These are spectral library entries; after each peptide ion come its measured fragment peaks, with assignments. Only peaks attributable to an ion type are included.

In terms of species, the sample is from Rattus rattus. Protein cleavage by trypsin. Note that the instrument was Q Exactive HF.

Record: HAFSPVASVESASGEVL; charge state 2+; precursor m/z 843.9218
{120.080, 31} <immonium F>
{145.060, 24} <int(SG)>
{159.075, 26} <int(AS)>
{187.071, 58} <int(GE)>
{197.128, 25} <int(PV)>
{201.123, 39} <int(VE-CO)>
{209.103, 79} <b2+>
{229.118, 40} <int(VE)>
{231.170, 63} <y2+>
{274.103, 72} <int(SGE)>
{338.160, 23} <b3-H2O+>
{356.172, 32} <b3+>
{390.195, 81} <b8-H2O++>
{399.204, 40} <b8++>
{425.195, 26} <b4-H2O+>
{439.729, 100} <b9-H2O++>
{443.203, 42} <b4+>
{513.254, 23} <b10++>
{639.323, 58} <b6+>
{710.361, 94} <b7+>
{779.378, 98} <b8-H2O+>
{797.395, 73} <b8+>
{878.449, 36} <b9-H2O+>
{896.466, 61} <b9+>
{1025.520, 38} <b10+>
{1183.578, 34} <b12+>
{1456.671, 32} <b15+>
How sure: secure, 99%